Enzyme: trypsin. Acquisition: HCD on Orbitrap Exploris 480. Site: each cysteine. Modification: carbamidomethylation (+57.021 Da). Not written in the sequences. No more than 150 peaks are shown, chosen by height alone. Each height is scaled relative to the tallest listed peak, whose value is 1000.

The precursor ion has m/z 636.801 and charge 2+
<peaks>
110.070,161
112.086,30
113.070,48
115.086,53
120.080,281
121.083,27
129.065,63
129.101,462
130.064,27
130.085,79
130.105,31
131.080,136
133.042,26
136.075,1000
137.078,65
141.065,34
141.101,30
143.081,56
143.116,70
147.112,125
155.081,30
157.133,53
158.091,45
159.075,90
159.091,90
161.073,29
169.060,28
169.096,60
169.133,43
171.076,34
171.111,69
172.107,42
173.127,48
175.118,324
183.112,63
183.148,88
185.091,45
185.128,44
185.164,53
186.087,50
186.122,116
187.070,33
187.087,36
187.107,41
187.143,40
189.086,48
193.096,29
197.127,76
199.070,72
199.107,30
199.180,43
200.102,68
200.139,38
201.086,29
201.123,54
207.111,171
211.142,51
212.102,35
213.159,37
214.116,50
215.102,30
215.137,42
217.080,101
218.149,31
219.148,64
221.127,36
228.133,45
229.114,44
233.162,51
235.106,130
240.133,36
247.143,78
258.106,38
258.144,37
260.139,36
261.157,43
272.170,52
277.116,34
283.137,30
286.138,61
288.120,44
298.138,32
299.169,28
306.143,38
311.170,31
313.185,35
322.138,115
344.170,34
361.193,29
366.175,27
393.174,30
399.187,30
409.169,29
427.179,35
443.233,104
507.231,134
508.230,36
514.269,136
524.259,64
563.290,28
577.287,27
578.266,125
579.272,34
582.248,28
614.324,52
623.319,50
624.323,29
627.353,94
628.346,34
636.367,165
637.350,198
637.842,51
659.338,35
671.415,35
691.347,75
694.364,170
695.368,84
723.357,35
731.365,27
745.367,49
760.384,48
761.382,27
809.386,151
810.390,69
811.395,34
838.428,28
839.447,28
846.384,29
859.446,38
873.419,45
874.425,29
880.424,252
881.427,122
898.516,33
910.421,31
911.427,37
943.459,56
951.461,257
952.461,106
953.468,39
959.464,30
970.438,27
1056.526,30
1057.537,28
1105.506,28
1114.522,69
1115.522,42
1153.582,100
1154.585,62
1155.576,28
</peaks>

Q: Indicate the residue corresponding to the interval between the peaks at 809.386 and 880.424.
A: The step is 71.038; alanine (A) has residue mass 71.037 and matches it.

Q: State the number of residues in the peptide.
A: Length: 11 residues.

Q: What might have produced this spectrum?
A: SAYAADAVYWR - firm, 99%

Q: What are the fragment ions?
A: immonium R-NH3 (112.09), a2 (131.08), immonium Y (136.08), immonium Y isotope (137.08), b2-H2O (141.07), y1-NH3 (158.09), b2 (159.08), immonium W (159.09), y1 (175.12), int(AAD) (258.11), int(DAV) (286.14), int(AYA) (306.14), b3 (322.14), y2-NH3 (344.17), y2 (361.19), b4 (393.17), y3-NH3 (507.23), y3-NH3 isotope (508.23), y3 (524.26), y4 (623.32), y4 isotope (624.32), y5 (694.36), y5 isotope (695.37), y6 (809.39), y6 isotope (810.39), y6 2nd isotope (811.40), y7 (880.42), y7 isotope (881.43), y8 (951.46), y8 isotope (952.46), y8 2nd isotope (953.47), y9 (1114.52), y9 isotope (1115.52)

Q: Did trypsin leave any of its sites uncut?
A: Zero.

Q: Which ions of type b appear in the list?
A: b2, b3 and b4.

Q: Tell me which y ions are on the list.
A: y1, y2, y3, y4, y5, y6, y7, y8 and y9.